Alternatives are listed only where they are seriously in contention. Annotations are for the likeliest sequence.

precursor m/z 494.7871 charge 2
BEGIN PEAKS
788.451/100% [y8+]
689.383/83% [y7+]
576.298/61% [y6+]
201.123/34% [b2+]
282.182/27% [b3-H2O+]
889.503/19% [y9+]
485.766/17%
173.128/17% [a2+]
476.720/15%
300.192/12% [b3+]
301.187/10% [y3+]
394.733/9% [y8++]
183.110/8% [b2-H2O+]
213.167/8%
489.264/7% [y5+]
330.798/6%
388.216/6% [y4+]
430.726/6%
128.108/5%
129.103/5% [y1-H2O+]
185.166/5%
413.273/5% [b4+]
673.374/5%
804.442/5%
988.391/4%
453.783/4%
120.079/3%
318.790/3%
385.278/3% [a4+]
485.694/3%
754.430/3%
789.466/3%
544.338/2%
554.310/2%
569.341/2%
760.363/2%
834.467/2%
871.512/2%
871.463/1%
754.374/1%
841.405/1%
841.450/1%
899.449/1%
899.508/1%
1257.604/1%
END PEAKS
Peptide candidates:
- VTVISTSPGK [confident, 99%]
Molecular formula: C43H77N11O15
Calculated monoisotopic mass: 987.5601 Da
Precursor mass error: -0.4 ppm
Cleavages seen: 7 of 9
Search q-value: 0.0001
Order not fixed by the main ion series: P8-K10

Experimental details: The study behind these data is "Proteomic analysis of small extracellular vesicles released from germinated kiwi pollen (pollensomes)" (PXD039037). The sample material stems from Actinidia chinensis. Extracellular vesicles (pollensomes) were isolated from the medium of kiwi pollen germinated in vitro and profiled by proteomics. The aim was to characterise the vesicle proteome and its markers such as ALIX homolog. Experimental condition: material: extracellular vesicles from pollen; treatment: germinated pollen; medium: germination medium (10% sucrose, boric acid, calcium nitrate). The enzyme used for digestion was trypsin. MS used: TripleTOF 6600.